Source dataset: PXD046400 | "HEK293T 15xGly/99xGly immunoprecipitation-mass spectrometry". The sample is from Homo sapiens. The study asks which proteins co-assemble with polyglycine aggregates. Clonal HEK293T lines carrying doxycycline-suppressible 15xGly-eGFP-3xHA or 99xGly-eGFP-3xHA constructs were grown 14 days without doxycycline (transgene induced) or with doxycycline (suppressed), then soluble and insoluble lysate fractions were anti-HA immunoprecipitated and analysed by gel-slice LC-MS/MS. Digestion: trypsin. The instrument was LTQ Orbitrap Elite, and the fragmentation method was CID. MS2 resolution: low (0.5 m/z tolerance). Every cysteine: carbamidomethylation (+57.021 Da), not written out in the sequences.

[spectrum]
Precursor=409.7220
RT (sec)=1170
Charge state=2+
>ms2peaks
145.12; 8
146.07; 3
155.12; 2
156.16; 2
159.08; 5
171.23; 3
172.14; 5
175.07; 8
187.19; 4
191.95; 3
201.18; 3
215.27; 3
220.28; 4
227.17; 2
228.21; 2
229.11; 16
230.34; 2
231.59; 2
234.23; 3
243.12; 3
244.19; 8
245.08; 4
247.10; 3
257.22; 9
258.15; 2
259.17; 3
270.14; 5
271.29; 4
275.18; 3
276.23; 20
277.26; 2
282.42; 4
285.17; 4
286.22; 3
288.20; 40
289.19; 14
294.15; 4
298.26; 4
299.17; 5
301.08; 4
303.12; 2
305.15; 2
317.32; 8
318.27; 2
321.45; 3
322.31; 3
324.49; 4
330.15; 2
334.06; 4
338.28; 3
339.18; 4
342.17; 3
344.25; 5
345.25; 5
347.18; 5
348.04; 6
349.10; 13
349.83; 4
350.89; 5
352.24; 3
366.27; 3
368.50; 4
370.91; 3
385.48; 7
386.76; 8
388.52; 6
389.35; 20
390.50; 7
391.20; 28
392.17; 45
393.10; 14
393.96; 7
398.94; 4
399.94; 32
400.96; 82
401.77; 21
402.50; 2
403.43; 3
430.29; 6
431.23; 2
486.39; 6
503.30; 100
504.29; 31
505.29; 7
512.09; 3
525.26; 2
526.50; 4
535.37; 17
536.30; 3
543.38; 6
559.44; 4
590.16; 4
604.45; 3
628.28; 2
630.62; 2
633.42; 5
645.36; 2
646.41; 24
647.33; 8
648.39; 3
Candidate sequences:
* LDSNLTR (0.50)
* SDLNLTR (0.45)
Identified fragments (top candidate):
175.07: y1
229.11: b2
276.23: y2
288.20: a3
389.35: y3
390.50: y3 13C
400.96: precursor-H2O 2+
430.29: b4
503.30: y4
504.29: y4 13C
543.38: b5